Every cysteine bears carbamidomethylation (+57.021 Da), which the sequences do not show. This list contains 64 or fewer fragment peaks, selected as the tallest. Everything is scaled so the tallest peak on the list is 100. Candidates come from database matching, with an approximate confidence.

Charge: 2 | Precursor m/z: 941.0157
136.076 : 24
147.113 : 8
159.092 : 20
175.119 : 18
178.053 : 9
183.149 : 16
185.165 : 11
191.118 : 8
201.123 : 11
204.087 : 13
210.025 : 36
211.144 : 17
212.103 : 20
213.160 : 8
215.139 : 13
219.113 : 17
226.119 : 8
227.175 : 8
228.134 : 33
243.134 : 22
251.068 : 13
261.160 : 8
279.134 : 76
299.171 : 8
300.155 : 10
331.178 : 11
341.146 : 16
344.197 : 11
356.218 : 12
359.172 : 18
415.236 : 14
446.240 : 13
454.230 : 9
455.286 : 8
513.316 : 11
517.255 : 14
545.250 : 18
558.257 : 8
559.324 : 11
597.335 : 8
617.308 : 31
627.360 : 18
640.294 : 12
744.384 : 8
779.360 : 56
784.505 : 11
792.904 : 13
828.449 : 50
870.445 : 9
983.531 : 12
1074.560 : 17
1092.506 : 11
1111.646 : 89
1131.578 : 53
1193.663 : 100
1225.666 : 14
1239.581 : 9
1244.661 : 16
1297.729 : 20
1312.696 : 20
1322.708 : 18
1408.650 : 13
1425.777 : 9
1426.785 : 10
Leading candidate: AFINLEPILQDNPLQR
Probability correct: 0.99
Runners-up: none
Chemical formula: C85H137N23O25; Bond coverage: 9 of 15; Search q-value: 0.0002; Source protein: Glutamate carboxypeptidase II (PLOB_00002936, A0ABN8N534); Residues: 777-792; Observed mass: 1880.017 Da; Residues the ladder does not order: A1-F2, I3-N4, P7-I8, Q10-D11, P13-Q15
Fragment assignments: 175.119 (y1 +R); 513.316 (y4 +PLQ); 627.360 (y5 +N); 870.445 (y7 +QD); 983.531 (y8 +L); 1193.663 (y10 +PI); 597.335 (y10++); 1322.708 (y11 +E); 219.113 (b2 +AF); 446.240 (b4 +IN); 559.324 (b5 +L); 191.118 (a2)

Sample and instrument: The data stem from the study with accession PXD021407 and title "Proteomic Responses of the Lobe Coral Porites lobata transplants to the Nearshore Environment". Sample: Porites lobata. Conditions of this sample: material: coral fragment; extract: host S9 post-mitochondrial protein fraction, tryptic digest. Protein digestion was performed with trypsin. Measured on Q Exactive (HCD).